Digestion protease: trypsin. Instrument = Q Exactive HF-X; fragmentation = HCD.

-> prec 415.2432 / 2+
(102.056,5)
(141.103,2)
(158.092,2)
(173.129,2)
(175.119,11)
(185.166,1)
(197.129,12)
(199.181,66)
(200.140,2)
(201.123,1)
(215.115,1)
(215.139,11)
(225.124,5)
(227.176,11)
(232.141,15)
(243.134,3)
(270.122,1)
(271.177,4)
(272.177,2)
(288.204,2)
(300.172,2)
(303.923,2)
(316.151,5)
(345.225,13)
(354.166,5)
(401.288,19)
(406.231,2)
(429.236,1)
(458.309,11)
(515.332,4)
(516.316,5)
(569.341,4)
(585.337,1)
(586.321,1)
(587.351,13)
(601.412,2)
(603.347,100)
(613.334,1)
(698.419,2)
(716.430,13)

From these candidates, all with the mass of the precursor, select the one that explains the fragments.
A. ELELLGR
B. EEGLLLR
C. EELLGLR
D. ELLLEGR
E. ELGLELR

Candidate A: ELELLGR.

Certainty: high, 99%
Assignments:
a1: 102.056
y1-17: 158.092
y1: 175.119
y2-17: 215.115
a2: 215.139
b2-18: 225.124
y2: 232.141
b2: 243.134
y3: 345.225
b3-18: 354.166
y4: 458.309
y5-18: 569.341
y5: 587.351